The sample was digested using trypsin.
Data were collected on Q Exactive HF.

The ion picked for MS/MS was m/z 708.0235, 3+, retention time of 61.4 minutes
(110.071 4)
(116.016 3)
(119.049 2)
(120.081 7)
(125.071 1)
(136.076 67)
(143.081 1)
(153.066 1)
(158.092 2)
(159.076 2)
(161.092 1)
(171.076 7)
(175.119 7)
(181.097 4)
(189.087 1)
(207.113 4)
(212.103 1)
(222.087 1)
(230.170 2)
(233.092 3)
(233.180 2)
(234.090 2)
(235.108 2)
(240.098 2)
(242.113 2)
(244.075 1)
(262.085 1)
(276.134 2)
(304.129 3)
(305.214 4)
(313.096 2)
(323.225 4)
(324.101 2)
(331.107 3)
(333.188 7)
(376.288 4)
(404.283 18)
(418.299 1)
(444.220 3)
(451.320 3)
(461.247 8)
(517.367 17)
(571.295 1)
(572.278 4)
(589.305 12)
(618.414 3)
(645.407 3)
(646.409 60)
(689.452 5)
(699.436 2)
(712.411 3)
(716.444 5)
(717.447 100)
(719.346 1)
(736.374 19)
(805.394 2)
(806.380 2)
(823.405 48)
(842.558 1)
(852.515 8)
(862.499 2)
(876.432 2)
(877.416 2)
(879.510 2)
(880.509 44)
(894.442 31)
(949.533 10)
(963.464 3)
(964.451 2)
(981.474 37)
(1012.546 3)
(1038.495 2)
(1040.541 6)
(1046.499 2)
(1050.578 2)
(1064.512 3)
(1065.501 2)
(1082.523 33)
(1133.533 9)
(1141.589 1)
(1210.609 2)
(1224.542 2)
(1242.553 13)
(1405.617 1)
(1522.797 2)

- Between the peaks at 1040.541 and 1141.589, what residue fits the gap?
  The residue mass of threonine (T) is 101.048, which matches the gap of 101.048.

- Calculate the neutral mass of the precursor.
  2121.049 Da, from (m/z − 1.00728) × 3.

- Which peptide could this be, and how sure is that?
  1) (tmtpro)-VIEAYC(cam)TSASFQQGTR - 0.99

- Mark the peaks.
  imm. F at 120.081; imm. Y at 136.076; y1-NH3+ at 158.092; internal SA at 159.076; internal TS-CO at 161.092; internal TS-H2O at 171.076; y1+ at 175.119; internal TS at 189.087; internal AY-CO at 207.113; internal C(cam)T-CO at 234.090; internal AY at 235.108; internal C(cam)T-H2O at 244.075; internal C(cam)T at 262.085; internal FQ at 276.134; tag ion at 305.214; internal YC(cam) at 324.101; y3+ at 333.188; a1+ at 376.288; b1+ at 404.283; y4-NH3+ at 444.220; y4+ at 461.247; b2+ at 517.367; y5-H2O+ at 571.295; y5-NH3+ at 572.278; y5+ at 589.305; a3+ at 618.414; b3+ at 646.409; a4+ at 689.452; b4-H2O+ at 699.436; b4+ at 717.447; y6-NH3+ at 719.346; y6+ at 736.374; y7-H2O+ at 805.394; y7-NH3+ at 806.380; y7+ at 823.405; a5+ at 852.515; b5-H2O+ at 862.499; y8-H2O+ at 876.432; y8-NH3+ at 877.416; b5+ at 880.509; y8+ at 894.442; y9-H2O+ at 963.464; y9-NH3+ at 964.451; y9+ at 981.474; a6+ at 1012.546; b6+ at 1040.541; y10-H2O+ at 1064.512; y10-NH3+ at 1065.501; y10+ at 1082.523; b7+ at 1141.589; b8-H2O+ at 1210.609; y11-H2O+ at 1224.542; y11+ at 1242.553; y12+ at 1405.617

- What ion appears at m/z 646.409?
  The peak at m/z 646.409 is the ion b3+, which here means the first 3 residues (VIE), charge 1+.

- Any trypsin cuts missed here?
  It has none.

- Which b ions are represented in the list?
  b1, b2, b3, b4, b5, b6 and b7.